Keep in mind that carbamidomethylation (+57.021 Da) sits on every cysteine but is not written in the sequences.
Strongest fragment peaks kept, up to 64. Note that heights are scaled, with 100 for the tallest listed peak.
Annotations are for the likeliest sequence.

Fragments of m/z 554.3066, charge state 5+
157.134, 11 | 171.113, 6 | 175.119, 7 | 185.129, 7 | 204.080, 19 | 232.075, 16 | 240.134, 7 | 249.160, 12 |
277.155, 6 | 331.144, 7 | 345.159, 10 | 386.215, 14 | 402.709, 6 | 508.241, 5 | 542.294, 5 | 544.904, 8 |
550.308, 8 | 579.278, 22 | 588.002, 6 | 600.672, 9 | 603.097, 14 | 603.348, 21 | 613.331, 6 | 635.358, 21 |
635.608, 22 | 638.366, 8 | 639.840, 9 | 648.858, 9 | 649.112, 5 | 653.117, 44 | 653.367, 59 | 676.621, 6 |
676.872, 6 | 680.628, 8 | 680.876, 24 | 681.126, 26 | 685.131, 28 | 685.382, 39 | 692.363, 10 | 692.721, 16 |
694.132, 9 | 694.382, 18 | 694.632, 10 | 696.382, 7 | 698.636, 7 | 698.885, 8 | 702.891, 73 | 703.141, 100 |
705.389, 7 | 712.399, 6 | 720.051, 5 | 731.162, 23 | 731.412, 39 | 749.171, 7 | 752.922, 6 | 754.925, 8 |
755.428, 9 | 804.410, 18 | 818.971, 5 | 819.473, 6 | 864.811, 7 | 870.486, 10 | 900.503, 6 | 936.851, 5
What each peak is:
240.13 b2-H2O
402.71 y8^2+
508.24 b4
579.28 b5
600.67 y16^3+
638.37 y17^3+
639.84 y12-H2O^2+
692.36 b6
692.72 y18^3+
696.38 y13-H2O^2+
705.39 y13^2+
754.93 y14^2+
755.43 y14^2+ iso1
804.41 y8
818.97 y15^2+
819.47 y15^2+ iso1
900.50 y16^2+
Interpretation: KESYAIYIYKVLKQVHPDTGISSK
How sure: 0.90
Chemical formula: C128H203N31O37
Calculated monoisotopic mass: 2766.4956 Da
Cleavages seen: 9 of 23
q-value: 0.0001
Protein's organism: Drosophila melanogaster
Neutral mass: 2766.497 Da

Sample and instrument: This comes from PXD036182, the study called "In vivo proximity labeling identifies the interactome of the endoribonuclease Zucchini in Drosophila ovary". Species of origin: Drosophila melanogaster. Sample details: material: ovary; genotype: transgenic Zucchini-TurboID; treatment: bait: Zucchini-TurboID; extract: streptavidin-enriched biotinylated peptides. Digestion was done with trypsin. Acquired on Orbitrap Eclipse with HCD.